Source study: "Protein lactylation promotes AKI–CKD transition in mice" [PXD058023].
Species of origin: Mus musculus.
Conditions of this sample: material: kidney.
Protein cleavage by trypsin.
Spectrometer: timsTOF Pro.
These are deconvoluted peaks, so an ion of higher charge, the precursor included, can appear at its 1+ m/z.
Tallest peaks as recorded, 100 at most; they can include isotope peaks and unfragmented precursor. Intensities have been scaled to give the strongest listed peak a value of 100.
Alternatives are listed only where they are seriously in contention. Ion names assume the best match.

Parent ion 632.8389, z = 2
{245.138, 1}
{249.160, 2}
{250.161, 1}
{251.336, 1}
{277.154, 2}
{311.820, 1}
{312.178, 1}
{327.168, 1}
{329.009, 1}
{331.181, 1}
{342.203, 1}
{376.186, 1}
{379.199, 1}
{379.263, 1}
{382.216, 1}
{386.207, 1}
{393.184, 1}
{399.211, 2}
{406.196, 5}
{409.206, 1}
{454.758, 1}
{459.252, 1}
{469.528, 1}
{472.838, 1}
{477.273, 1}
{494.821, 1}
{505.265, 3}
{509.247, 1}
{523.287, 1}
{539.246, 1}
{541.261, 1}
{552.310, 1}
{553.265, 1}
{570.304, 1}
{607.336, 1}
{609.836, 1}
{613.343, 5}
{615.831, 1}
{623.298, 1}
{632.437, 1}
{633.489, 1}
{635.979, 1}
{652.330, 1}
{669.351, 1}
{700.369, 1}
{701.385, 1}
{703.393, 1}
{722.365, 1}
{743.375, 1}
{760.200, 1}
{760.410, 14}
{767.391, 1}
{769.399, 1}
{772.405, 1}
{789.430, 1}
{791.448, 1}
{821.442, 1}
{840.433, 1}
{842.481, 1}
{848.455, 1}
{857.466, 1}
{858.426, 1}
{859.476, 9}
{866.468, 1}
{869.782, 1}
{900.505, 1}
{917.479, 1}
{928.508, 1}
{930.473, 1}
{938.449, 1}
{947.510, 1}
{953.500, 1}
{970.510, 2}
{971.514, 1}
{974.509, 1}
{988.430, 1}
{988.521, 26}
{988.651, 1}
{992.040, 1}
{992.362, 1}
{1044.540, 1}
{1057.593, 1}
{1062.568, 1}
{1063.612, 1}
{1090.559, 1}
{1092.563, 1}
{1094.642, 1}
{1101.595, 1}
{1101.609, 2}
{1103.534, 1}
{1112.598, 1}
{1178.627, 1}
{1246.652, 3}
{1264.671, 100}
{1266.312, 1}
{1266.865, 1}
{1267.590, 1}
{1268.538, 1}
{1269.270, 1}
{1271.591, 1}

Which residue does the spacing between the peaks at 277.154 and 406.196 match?
Peak-to-peak difference 129.042; matches glutamate (E), residue mass 129.043.

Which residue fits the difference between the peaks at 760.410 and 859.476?
The distance between the peaks is 99.066, which fits the residue mass of valine (V), 99.068.

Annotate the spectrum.
y(2) (312.178); y(3) (399.211); y(4) (613.343); y(5) (760.410); y(6) (859.476); y(7) (988.521); y(8) (1101.609); b(2) (277.154); b(3) (406.196); b(4) (505.265); b(5) (652.330); b(6) (866.468); b(7) (953.500); b(8) (1090.559); y(5)-NH3 (743.375); y(7)-H2O (970.510); b(6)-H2O (848.455); a(2) (249.160); a(4) (477.273); a(8) (1062.568); p (1264.671); internal-IEV (342.203); internal-EVF (376.186); y(7)-H2O iso1 (971.514)

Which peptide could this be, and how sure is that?
YIEVFK[+86.0368]SHR, probability 90%

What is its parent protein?
Heterogeneous nuclear ribonucleoprotein F (Hnrnpf, Q9Z2X1), residues 82 to 90.